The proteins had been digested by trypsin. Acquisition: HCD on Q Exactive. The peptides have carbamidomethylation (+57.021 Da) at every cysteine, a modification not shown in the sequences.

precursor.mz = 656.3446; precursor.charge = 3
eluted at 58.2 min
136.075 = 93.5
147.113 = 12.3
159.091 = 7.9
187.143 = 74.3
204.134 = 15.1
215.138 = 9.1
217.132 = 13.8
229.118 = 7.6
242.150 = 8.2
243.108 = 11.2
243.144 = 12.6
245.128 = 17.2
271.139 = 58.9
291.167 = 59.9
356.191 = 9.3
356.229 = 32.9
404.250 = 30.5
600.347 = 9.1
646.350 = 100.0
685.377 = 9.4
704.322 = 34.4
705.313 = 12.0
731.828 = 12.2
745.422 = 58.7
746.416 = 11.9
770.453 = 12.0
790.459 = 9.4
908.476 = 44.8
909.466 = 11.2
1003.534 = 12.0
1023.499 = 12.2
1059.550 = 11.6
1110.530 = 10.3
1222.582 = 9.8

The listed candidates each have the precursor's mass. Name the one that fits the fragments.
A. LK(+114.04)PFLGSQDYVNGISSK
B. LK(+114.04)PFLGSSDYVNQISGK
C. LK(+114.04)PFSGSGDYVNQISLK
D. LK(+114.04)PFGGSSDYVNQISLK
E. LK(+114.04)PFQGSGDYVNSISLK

Option B: LK(+114.04)PFLGSSDYVNQISGK. Ion types: b and y; matched: 5 for A, 13 for B, 3 for C, 3 for D and 3 for E.

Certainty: near certain
Interpreted peaks: 136.08 [immonium Y]; 147.11 [y1]; 204.13 [y2]; 217.13 [PF-CO internal]; 242.15 [QI internal]; 243.11 [NQ internal]; 245.13 [PF internal]; 291.17 [y3]; 356.19 [NQI internal]; 356.23 [b2]; 404.25 [y4]; 600.35 [b4]; 646.35 [y6]; 745.42 [y7]; 770.45 [b6]; 908.48 [y8]; 1023.50 [y9]; 1059.55 [b9]; 1110.53 [y10]